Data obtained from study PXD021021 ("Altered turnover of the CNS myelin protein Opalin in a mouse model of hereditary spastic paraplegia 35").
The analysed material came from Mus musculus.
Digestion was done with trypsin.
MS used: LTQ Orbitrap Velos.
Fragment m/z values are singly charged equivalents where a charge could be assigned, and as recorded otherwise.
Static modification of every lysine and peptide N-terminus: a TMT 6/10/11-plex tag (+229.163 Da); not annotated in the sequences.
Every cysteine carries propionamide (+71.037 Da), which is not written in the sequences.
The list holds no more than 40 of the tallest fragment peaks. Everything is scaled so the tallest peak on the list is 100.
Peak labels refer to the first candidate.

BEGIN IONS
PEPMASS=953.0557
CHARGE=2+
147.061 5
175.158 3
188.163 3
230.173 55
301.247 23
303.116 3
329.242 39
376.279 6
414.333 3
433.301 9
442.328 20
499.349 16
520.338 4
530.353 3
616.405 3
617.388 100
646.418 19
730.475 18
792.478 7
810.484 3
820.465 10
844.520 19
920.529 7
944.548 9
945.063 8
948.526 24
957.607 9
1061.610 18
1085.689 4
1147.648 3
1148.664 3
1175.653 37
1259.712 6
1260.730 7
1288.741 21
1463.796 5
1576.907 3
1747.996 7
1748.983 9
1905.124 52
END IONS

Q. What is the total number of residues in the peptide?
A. Residues: 13.

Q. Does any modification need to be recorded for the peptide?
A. None to report.

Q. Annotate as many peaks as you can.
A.
376.279: y1 +K
433.301: y2 +G
520.338: y3 +S
617.388: y4 +P
730.475: y5 +L
844.520: y6 +N
957.607: y7 +L
1259.712: y9 +CQ
1463.796: y11 +GF
329.242: b1 +V
442.328: b2 +L
499.349: b3 +G
646.418: b4 +F
820.465: b5 +C
948.526: b6 +Q
1061.610: b7 +L
1175.653: b8 +N
1288.741: b9 +L
301.247: a1
414.333: a2
920.529: a6
944.548: p-NH3^2
1905.124: p
303.116: internal CQ
230.173: whole tag

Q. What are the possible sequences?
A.
#1 VLGFCQLNLPSGK | 99%

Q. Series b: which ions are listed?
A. b1, b2, b3, b4, b5, b6, b7, b8 and b9.

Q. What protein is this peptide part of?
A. Sodium/potassium-transporting ATPase subunit alpha-2 (Atp1a2, Q6PIE5), residues 549 to 561.

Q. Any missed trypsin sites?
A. No site was missed.